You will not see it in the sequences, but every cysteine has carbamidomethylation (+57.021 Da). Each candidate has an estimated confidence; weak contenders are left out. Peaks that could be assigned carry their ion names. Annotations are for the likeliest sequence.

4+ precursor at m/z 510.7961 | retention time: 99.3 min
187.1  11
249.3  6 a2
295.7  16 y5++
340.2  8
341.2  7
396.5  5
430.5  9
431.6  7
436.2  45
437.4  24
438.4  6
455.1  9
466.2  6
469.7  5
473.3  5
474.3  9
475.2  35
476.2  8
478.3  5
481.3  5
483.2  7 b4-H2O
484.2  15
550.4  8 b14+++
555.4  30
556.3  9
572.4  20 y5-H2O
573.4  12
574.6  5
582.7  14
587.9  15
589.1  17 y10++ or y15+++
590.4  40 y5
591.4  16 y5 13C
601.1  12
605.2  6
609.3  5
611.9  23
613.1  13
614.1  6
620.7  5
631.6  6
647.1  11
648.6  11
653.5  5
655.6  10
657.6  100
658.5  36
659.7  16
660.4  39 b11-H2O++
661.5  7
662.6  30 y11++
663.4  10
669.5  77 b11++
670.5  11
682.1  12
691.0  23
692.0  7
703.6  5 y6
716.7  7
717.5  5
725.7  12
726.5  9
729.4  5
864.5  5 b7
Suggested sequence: YLSHSEFK[Label:2H(4)]DLILPTIQK[Label:2H(4)]
Probability correct: 99%
Alternatives: none
Monoisotopic mass: 2039.1543 Da | Error: +0.5 ppm | Intensity explained: 30% | Cleavages seen: 5 of 16 | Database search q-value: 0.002 | Protein: Stalled ribosome sensor GCN1 (GCN1, Q92616) | Position in protein: 252-268 | Organism: Homo sapiens | Stretches of unproven order: Y1-E6, K8-I11, P13-T14, I15-K17

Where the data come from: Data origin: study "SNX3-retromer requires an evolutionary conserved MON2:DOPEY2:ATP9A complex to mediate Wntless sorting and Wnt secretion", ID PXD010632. The sample originates from Homo sapiens. The study identifies interaction partners of the retromer-associated sorting nexin SNX3 in human cells to understand how SNX3-retromer sorts the Wnt chaperone Wntless. GFP, GFP-SNX3 and GFP-SNX12 expressing RPE-1 cells were SILAC-labelled, immunoisolated with GFP traps, pooled and analysed together in one multiplexed LC-MS/MS dataset. The sample: strain: RPE-1; material: cell lysate; extract: GFP nanotrap immunoprecipitation; silac channels: GFP (light), GFP-SNX3 (medium), GFP-SNX12 (heavy). The peptides come from proteins digested with trypsin. How were the spectra acquired? On LTQ Orbitrap Velos, using CID. Fragment tolerance: 0.5 m/z.